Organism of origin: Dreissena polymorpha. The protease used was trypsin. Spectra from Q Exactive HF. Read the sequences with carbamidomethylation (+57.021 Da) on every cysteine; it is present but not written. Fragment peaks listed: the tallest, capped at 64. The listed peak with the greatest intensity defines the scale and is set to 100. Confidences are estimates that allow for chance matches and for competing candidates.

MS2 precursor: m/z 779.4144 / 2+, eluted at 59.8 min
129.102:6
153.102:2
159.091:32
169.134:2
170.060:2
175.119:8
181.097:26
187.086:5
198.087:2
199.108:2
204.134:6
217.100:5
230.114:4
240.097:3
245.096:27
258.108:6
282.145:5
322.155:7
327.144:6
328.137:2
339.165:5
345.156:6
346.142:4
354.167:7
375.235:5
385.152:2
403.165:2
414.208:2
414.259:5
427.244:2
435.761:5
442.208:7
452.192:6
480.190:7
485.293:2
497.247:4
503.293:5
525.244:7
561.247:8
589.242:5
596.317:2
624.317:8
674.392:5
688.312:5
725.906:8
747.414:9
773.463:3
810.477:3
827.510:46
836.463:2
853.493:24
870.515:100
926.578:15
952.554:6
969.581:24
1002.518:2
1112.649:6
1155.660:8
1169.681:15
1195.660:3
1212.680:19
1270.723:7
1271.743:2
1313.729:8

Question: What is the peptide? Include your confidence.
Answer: M[+15.9949]PTGWVPVK[+43.0058]QSLR
Posterior probability: 0.85

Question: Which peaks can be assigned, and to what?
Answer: 159.09 (imm(W)); 175.12 (y(1)+); 181.10 (b(2)-CH4SO+); 199.11 (int(PT)); 217.10 (a(2)+); 245.10 (b(2)+); 282.15 (b(3)-CH4SO+); 327.14 (int(TGW-H2O)); 328.14 (b(3)-H2O+); 339.17 (b(4)-CH4SO+); 345.16 (int(TGW)); 346.14 (b(3)+); 375.24 (y(3)+); 385.15 (b(4)-H2O+); 403.17 (b(4)+); 427.24 (y(7)-NH3++); 435.76 (y(7)++); 442.21 (int(PTGW)); 485.29 (y(8)++); 503.29 (y(4)+); 525.24 (b(5)-CH4SO+); 561.25 (a(5)+); 589.24 (b(5)+); 624.32 (b(6)-CH4SO+); 674.39 (y(5)+); 688.31 (b(6)+); 747.41 (prec-CH4SO++); 773.46 (y(6)+); 853.49 (y(7)-NH3+); 870.52 (y(7)+); 952.55 (y(8)-NH3+); 969.58 (y(8)+); 1155.66 (y(9)+); 1195.66 (y(10)-NH3+); 1212.68 (y(10)+); 1313.73 (y(11)+)

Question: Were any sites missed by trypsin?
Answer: Missed sites: 0.

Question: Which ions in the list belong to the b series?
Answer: b2, b3, b4, b5 and b6.

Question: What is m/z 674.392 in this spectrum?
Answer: m/z 674.392 is identified as y(5)+, representing the last 5 residues (KQSLR), charge 1+.